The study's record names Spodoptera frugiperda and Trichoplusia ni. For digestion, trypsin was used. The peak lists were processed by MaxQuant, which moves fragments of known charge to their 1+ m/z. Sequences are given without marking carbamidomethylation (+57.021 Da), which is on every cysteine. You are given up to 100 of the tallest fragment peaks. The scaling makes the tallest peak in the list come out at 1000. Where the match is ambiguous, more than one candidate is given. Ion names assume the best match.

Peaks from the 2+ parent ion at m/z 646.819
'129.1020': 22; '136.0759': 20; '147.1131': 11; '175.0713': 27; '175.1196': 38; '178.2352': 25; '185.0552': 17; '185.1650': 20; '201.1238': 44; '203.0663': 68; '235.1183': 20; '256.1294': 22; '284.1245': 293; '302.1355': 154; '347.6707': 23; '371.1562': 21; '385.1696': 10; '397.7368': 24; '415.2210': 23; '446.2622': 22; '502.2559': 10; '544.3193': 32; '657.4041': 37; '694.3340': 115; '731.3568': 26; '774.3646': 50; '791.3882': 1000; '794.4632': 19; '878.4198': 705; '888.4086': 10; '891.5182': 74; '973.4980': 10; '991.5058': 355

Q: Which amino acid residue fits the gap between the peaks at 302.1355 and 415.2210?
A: The two peaks differ by 113.0855; this matches leucine or isoleucine (L/I), residue mass 113.0841.

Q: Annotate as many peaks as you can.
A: 791.3882 is y_6, 878.4198 is y_7, 991.5058 is y_8, 284.1245 is b_3-18, 302.1355 is b_3, 694.3340 is y_5, 203.0663 is b_2, 774.3646 is y_6-17, 201.1238 is int(LS), 175.1196 is y_1, 175.0713 is a_2, 415.2210 is b_4, 347.6707 is y_5^2, 136.0759 is immonium Y, 185.0552 is b_2-18, 973.4980 is y_8-18, 502.2559 is b_5

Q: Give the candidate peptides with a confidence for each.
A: DSVLSPPCYVR
How sure: confident, 99%

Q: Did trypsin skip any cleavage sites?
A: None present.

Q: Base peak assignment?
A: The m/z 791.3882 peak is y_6, meaning the last 6 residues (PPCYVR), charge 1+.